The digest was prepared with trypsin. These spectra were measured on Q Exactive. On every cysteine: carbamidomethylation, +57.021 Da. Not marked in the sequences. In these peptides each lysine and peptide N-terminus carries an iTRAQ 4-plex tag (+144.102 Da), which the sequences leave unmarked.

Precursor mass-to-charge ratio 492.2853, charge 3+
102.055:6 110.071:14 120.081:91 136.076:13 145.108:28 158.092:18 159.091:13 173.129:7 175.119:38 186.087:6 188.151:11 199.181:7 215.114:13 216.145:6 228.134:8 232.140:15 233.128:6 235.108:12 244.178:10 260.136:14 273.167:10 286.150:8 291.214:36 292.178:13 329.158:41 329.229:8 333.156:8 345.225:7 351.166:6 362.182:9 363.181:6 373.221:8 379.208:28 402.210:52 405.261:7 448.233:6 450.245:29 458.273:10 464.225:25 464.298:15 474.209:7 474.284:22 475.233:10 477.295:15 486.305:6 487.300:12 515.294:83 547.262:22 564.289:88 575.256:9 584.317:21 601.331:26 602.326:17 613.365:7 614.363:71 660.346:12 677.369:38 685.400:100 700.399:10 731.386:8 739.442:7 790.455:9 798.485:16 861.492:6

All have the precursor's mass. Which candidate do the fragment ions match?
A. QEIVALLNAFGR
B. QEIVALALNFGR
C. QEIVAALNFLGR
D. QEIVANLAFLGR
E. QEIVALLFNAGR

It is A, QEIVALLNAFGR. b and y ion matches: 14 for A, 12 for B, 10 for C, 10 for D and 12 for E.

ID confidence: very strong
Identified fragments: y_1 = 175.119 | y_2 = 232.140 | y_3 = 379.208 | y_4 = 450.245 | y_5 = 564.289 | y_6 = 677.369 | y_7 = 790.455 | y_8 = 861.492 | b_1 = 273.167 | b_2 = 402.210 | b_3 = 515.294 | b_4 = 614.363 | b_5 = 685.400 | b_6 = 798.485 | y_1-NH3 = 158.092 | y_2-NH3 = 215.114 | y_3-NH3 = 362.182 | y_5-NH3 = 547.262 | y_6-NH3 = 660.346 | a_3 = 487.300 | internal NA = 186.087 | internal LN = 228.134 | internal NAF = 333.156 | imm(E) = 102.055 | imm(F) = 120.081 | intact tag = 145.108